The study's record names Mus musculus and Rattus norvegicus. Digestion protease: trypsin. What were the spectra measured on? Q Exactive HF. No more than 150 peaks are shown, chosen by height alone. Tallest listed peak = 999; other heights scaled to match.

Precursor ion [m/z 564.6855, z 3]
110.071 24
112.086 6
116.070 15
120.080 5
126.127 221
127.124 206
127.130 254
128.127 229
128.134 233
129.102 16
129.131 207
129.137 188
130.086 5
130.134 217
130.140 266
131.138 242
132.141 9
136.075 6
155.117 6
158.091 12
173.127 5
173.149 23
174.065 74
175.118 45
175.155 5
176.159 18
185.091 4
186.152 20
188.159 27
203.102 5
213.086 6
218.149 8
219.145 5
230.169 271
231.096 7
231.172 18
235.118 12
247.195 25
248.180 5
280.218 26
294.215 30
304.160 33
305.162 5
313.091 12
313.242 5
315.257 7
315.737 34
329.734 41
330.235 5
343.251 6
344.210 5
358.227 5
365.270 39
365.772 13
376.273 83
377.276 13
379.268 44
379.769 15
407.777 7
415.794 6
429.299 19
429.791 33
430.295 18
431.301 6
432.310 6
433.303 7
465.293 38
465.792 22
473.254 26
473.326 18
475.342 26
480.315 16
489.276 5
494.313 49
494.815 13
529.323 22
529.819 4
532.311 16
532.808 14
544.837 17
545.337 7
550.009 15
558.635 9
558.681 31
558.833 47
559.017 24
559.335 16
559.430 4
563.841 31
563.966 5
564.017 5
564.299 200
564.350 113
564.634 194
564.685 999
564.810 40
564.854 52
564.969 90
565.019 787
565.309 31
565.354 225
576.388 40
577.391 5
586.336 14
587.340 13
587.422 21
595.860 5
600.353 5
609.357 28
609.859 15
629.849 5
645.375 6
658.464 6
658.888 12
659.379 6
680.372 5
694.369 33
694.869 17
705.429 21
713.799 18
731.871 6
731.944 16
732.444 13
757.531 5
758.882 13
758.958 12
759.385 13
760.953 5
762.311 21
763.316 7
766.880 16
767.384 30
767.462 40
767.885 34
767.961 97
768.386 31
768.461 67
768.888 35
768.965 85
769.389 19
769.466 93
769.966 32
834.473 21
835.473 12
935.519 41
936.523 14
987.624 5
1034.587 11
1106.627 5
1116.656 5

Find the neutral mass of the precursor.
M = (m/z − 1.00728) × 3 = 1691.035 Da.

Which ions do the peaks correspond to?
376.273 y1, 475.342 y2, 576.388 y3, 705.429 y4, 834.473 y5, 935.519 y6, 1034.587 y7, 587.422 b1, 294.215 b1²⁺, 658.464 b2, 329.734 b2²⁺, 757.531 b3, 379.268 b3²⁺, 429.791 b4²⁺, 987.624 b5, 494.313 b5²⁺, 1116.656 b6, 558.833 b6²⁺, 609.357 b7²⁺, 658.888 b8²⁺, 344.210 y4-H2O²⁺, 600.353 b7-H2O²⁺, 559.430 a1, 558.681 precursor-H2O³⁺, 564.685 precursor³⁺, 230.169 intact tag, 126.127 tag reporter, 127.124 tag reporter, 127.130 tag reporter, 128.127 tag reporter, 128.134 tag reporter, 129.131 tag reporter, 129.137 tag reporter, 130.134 tag reporter, 130.140 tag reporter, 131.138 tag reporter, 132.141 tag reporter 13C, 231.172 intact tag 13C, 330.235 b2²⁺ 13C, 377.276 y1 13C, 379.769 b3²⁺ 13C, 430.295 b4²⁺ 13C, 494.815 b5²⁺ 13C, 559.017 precursor-H2O³⁺ 13C, 559.335 b6²⁺ 13C, 577.391 y3 13C, 609.859 b7²⁺ 13C, 835.473 y5 13C, 936.523 y6 13C

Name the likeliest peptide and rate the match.
#1 (tmt)-K(tmt)AVTEETVK(tmt) 0.99

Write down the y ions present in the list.
y1, y2, y3, y4, y5, y6 and y7.

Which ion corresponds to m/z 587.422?
The signal at m/z 587.422 corresponds to b1, namely the first residue (K), charge 1+.

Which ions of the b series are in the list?
b1, b2, b3, b4, b5, b6, b7 and b8.

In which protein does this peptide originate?
Tryptophan--tRNA ligase, cytoplasmic (Wars1, P32921, Mus musculus), residues 454 to 462 (shared; other genes: 1).